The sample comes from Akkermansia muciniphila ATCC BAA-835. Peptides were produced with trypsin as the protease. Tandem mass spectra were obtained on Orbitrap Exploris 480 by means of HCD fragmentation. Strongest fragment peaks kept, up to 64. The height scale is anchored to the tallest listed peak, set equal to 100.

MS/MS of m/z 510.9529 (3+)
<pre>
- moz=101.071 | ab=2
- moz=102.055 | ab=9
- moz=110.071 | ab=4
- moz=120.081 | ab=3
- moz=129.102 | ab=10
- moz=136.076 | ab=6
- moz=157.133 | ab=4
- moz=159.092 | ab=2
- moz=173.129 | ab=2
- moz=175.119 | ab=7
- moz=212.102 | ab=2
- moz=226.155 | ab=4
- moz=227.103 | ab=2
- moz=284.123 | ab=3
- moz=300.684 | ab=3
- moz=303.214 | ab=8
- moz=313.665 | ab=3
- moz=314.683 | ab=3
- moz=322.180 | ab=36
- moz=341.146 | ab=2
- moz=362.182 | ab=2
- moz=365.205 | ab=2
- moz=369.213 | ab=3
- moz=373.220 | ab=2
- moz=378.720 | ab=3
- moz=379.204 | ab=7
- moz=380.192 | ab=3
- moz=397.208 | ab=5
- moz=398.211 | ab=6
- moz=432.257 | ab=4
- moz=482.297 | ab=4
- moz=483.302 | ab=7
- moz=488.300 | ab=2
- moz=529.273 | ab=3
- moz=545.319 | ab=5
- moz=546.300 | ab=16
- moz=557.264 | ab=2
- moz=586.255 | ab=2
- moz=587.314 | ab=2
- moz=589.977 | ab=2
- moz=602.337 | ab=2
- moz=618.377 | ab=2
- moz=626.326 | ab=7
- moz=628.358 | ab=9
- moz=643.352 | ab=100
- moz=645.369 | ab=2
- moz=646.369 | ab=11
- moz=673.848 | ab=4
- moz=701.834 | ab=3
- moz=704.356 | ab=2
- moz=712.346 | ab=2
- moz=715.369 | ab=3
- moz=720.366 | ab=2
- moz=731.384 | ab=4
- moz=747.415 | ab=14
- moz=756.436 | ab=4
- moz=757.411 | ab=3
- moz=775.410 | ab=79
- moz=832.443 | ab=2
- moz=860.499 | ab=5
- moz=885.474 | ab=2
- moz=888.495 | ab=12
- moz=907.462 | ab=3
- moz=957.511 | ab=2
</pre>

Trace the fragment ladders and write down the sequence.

In neutral form, the 3+ precursor at m/z 510.9529 has a mass of 1529.837 Da.

y ions, from the C-terminus, starting at water plus a proton (19.018):
y1 175.119: +156.101 = R
y2 303.214: +128.095 = K
y3 432.257: +129.043 = E
y4 546.300: +114.043 = N
y5 643.352: +97.052 = P
y6 756.436: +113.084 = L/I
y7 885.474: +129.038 = E
From: last y ion; to: whole peptide (MH+); difference: 645.37 = residues left unassigned

The b series is read from the N-terminus and starts from a proton (1.007):
b? 488.300: +487.293 = residues left unassigned
b? 545.319: +57.019 = G
b? 646.369: +101.050 = T
b? 775.410: +129.041 = E
b? 888.495: +113.085 = L/I

These steps get as far as (487.293 Da)GTELPNEKR, leaving the gaps open. Any L could be I.

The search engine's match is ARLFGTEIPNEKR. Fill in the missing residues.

487.293 = ARLF (calculated 487.291)
Its calculated mass is 1529.831 Da, and the precursor gives 1529.837.

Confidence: 99%
What each peak is: y5 at 643.352; b7 at 775.410; y5++ at 322.180; y4 at 546.300; a7 at 747.415; b8 at 888.495; b6 at 646.369; imm E at 102.055; b6-H2O at 628.358; y2 at 303.214; y5-NH3 at 626.326; y1 at 175.119; b7-H2O++ at 379.204; a8 at 860.499; b5 at 545.319; y6 at 756.436; y3 at 432.257; imm F at 120.081; y4-NH3 at 529.273; y6++ at 378.720; y5-NH3++ at 313.665; b6-H2O++ at 314.683; int(PNE) at 341.146; int(PN) at 212.102; b4 at 488.300; y7 at 885.474
Another precursor seems to contribute: IYTRFSGYVGGKQVDTPR (4+, m/z 511.77): y3 at 373.220; y5 at 587.314; y6 at 715.369; y9 at 957.511